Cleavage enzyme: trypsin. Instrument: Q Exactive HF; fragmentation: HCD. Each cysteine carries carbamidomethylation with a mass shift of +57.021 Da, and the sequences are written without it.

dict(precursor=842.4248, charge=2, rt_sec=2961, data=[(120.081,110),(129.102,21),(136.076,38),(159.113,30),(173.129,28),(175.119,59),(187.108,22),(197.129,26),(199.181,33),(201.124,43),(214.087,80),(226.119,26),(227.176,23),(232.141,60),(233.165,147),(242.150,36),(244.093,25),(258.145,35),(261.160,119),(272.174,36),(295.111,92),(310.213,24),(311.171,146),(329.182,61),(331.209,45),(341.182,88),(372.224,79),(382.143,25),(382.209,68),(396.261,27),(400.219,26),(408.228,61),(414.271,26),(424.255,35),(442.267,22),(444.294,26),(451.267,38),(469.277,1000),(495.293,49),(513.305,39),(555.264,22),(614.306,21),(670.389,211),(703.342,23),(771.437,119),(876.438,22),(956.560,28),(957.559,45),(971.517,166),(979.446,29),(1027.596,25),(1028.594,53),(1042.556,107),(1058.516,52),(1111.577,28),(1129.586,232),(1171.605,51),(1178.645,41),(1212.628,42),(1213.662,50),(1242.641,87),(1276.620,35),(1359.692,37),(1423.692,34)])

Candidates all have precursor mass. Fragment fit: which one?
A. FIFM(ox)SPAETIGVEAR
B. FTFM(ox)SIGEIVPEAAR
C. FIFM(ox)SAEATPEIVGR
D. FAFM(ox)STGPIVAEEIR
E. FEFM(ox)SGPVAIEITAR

Answer: C
b and y ions with a match: 8 for A, 1 for B, 14 for C, 1 for D and 1 for E.

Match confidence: 99%
Explained peaks:
120.08	Imm-F
175.12	y1
232.14	y2
233.17	a2
261.16	b2
331.21	y3
382.14	int FM(ox)S
408.23	b3
444.29	y4
555.26	b4
670.39	y6
703.34	y13-H2O++
771.44	y7
971.52	y9
1042.56	y10
1111.58	y11-H2O
1129.59	y11
1212.63	y12-CH4SO
1276.62	y12
1359.69	y13-CH4SO
1423.69	y13
Apparently also in the isolation window: AGISIAIDDM(ox)LVPPQK, charge 2, m/z 842.45; its peaks: b3 242.15, b4 329.18, y3 372.22, b5 442.27, y4 469.28, b6 513.31, y9 1058.52, y10 1171.61, y11 1242.64